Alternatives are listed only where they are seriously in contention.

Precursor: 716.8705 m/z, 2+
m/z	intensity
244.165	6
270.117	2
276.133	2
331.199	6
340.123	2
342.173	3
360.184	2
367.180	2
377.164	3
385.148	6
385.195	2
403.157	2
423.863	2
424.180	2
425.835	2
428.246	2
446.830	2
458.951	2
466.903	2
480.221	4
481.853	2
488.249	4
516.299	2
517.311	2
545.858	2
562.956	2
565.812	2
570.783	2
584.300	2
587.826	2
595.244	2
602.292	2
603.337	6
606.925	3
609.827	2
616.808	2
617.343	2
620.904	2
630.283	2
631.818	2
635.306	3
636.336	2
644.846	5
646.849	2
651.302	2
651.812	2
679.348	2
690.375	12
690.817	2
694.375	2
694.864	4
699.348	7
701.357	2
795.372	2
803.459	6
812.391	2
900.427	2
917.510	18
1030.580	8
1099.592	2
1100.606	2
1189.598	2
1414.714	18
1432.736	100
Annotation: y2+ +PK = 244.17 | y3+ +S = 331.20 | y5+ +SK(+57.02) = 603.34 | y6+ +S = 690.38 | y7+ +L = 803.46 | y8+ +N = 917.51 | y9+ +I = 1030.58 | y11++ +GS = 587.83 | y13++ +GG = 644.85 | b6+ = 403.16 | b8+ +IN = 630.28 | b13+ = 1189.60 | y10-H2O+ = 1099.59 | y10-NH3+ = 1100.61 | y13-NH3++ = 636.34 | y14-H2O++ = 679.35 | b6-H2O+ = 385.15 | b10-H2O+ = 812.39 | b14-NH3++ = 635.31 | a8+ = 602.29 | parent+ = 1432.74 | int SINL = 428.25
Peptide: GSGGGSINLSSK(+57.02)SPK
Confidence: medium, 75%
Precursor neutral mass: 1431.726 Da

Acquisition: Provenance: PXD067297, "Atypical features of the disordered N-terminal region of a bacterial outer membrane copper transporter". Species of origin: Caulobacter vibrioides NA1000. Conditions of this sample: strain: NA1000; medium: PYE. The proteins underwent trypsin digestion. The experiment used timsTOF Pro as its mass spectrometer.